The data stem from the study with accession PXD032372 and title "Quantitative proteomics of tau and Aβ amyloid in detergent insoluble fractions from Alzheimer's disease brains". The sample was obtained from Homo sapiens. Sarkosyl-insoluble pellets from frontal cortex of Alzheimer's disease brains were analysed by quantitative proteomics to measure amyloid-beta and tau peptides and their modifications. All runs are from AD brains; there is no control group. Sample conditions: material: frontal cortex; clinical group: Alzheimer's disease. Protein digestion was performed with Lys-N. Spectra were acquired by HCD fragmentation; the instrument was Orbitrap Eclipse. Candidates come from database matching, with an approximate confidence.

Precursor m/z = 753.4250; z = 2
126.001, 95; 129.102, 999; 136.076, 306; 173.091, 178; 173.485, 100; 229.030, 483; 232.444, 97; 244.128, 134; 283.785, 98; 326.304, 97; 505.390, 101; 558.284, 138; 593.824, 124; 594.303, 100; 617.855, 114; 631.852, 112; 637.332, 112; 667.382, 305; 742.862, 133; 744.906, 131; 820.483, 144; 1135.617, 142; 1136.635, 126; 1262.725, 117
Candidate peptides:
- KELSDIAHRIVAPG, 90%
Theoretical neutral mass: 1504.8362 Da; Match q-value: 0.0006
What each peak is: 173.091: y2, 244.128: y3, 820.483: y8, 1135.617: y11, 1262.725: b11, 667.382: b12++, 744.906: precursor-NH3++